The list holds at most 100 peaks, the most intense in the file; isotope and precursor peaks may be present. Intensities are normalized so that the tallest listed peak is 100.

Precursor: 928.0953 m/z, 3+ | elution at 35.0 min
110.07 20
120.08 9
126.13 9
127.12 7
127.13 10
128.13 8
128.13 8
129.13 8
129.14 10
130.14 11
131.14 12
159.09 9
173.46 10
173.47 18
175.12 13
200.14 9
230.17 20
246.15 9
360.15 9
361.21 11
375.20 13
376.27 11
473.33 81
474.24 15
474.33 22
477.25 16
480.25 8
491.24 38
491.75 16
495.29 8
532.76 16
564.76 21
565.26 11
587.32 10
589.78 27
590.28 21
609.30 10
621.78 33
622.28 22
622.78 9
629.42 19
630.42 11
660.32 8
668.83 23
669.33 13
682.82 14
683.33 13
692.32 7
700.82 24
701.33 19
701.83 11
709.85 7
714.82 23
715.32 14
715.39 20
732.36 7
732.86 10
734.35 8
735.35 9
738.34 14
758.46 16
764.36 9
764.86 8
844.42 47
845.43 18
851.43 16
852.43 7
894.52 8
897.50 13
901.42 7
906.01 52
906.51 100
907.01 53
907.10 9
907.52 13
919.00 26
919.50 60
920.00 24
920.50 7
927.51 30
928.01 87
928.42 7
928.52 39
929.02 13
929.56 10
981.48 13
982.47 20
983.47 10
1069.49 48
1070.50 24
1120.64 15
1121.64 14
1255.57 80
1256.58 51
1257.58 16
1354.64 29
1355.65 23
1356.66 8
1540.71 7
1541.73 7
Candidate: [+229.1629]-EDIQEHM[+15.9949]NWVWSMLEESFAR
Certainty: 0.99
Modified residues: a TMT 6/10/11-plex tag on the N-terminus and oxidation on M7
Elemental formula: C120[13C]4H181N30[15N]O38S2
Matched intensity: 45%
Backbone bonds with an ion: 17 of 19
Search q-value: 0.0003
Taxon: Chaetomium thermophilum
Precursor neutral mass: 2781.264 Da
Order not fixed by the main ion series: E1-D2, S17-F18
Peak identities:
1255.57  y(10)
1256.58  y(10) isotope
1069.49  y(9)
844.42  b(5)
491.24  b(6)++
621.78  b(8)++
1354.64  y(11)
1070.50  y(9) isotope
714.82  b(9)++
1355.65  y(11) isotope
622.28  b(8)++ isotope
564.76  b(7)++
230.17  whole tag
982.47  y(8)
715.39  b(4)
110.07  H immonium
845.43  b(5) isotope
1257.58  y(10) 2nd isotope
491.75  b(6)++ isotope
851.43  y(7)
474.24  b(2)
715.32  b(9)++ isotope
738.34  y(6)
981.48  b(6)
175.12  y(1)
131.14  reporter
130.14  reporter
565.26  b(7)++ isotope
587.32  b(3)
983.47  y(8) isotope
127.13  reporter
609.30  y(5)
129.14  reporter
159.09  W immonium
120.08  F immonium
764.36  b(10)++
622.78  b(8)++ 2nd isotope
246.15  y(2)
126.13  reporter
480.25  y(4)
128.13  reporter
764.86  b(10)++ isotope
129.13  reporter
128.13  reporter
1356.66  y(11) 2nd isotope
852.43  y(7) isotope
1541.73  y(12) isotope
127.12  reporter
1540.71  y(12)

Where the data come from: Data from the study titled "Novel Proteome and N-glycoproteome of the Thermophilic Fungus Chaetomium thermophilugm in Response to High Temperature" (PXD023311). Species: Thermochaetoides thermophila. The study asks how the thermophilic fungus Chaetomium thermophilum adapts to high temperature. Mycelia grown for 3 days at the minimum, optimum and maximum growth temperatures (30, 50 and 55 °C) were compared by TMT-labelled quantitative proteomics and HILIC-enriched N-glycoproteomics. The sample: strain: CGMCC 3.17990; material: mycelium; medium: CCM medium; time: 3 days growth; temperature: 30, 50 and 55 °C mixed in one TMT set; fraction: 1. The protease here was trypsin. Mass spectrometer: Q Exactive Plus. Fragmentation method: HCD.